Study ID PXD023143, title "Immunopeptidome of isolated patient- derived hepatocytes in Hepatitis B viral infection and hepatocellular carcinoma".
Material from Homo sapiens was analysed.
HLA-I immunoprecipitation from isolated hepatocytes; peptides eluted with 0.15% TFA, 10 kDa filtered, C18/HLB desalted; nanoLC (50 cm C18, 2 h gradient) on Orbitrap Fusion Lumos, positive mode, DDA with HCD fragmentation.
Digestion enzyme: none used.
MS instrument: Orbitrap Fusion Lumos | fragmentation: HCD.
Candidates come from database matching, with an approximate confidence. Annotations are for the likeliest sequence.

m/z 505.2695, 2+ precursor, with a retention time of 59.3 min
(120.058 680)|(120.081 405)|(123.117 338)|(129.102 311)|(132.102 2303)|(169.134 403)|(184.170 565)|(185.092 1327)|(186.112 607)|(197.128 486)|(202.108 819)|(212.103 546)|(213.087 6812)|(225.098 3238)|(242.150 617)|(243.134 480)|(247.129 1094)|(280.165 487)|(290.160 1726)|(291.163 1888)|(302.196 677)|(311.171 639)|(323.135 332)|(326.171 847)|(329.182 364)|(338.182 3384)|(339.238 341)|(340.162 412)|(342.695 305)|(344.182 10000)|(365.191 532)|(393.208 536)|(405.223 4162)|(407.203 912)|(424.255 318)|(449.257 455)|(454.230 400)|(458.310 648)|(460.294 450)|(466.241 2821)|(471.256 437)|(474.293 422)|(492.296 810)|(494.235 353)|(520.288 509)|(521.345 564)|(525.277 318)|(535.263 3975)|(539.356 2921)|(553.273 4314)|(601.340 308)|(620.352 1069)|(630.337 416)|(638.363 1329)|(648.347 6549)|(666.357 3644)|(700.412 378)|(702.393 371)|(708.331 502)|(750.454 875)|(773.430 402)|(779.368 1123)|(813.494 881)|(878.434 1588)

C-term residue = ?
It is leucine or isoleucine (L/I).

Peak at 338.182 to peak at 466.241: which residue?
The residue matching the gap of 128.059 is glutamine (Q), residue mass 128.059.

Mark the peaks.
* 132.102 = y1 +L
* 247.129 = y2 +D
* 344.182 = y3 +P
* 225.098 = b2 +SH
* 338.182 = b3 +I
* 466.241 = b4 +Q
* 553.273 = b5 +S
* 666.357 = b6 +L
* 878.434 = b8 +PD
* 326.171 = y3-H2O
* 535.263 = b5-H2O
* 648.347 = b6-H2O
* 525.277 = a5
* 638.363 = a6
* 185.092 = internal-PD-CO
* 213.087 = internal-PD
* 242.150 = internal-IQ
* 311.171 = internal-IQS-H2O
* 329.182 = internal-IQS

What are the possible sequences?
1. SHIQSLPDL | 0.99

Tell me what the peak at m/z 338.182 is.
Assignment for m/z 338.182: b3, i.e. the first 3 residues (SHI), charge 1+.

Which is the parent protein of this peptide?
Regulation of nuclear pre-mRNA domain-containing protein 1B (RPRD1B, Q9NQG5), residues 295 to 303.